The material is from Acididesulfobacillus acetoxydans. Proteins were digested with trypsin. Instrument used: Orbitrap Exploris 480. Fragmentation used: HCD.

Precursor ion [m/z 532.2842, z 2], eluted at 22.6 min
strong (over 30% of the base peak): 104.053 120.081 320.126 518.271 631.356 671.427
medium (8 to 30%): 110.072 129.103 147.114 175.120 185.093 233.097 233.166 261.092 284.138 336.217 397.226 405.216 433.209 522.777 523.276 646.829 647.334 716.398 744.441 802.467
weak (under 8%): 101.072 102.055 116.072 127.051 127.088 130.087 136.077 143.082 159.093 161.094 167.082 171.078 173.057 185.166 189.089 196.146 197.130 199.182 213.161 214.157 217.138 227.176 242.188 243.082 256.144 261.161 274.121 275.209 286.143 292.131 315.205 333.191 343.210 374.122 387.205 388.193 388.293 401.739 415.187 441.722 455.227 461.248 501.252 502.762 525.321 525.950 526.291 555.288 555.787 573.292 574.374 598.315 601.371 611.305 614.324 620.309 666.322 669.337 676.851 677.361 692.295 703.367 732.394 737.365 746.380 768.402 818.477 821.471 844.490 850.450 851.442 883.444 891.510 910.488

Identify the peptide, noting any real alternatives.
GDFLLGQGTR (confidence 99%)

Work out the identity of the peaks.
{"y1": 175.120, "y3": 333.191, "y4": 461.248, "y5": 518.271, "y6": 631.356, "y7": 744.441, "y8": 891.510, "b2": 173.057, "b3": 320.126, "b4": 433.209, "y6-17": 614.324, "a3": 292.131, "a4": 405.216, "p-18^2+": 523.276, "internal-LL-28": 199.182, "internal-LL": 227.176, "internal-FL-28": 233.166, "internal-FL": 261.161, "Q immonium": 101.072, "F immonium": 120.081}
Further peaks fit a co-eluting peptide: EMMPWLKK [z=2] - y1 147.114, b2 261.092, y2 275.209, y3 388.293, y4 574.374, y5 671.427, y6 802.467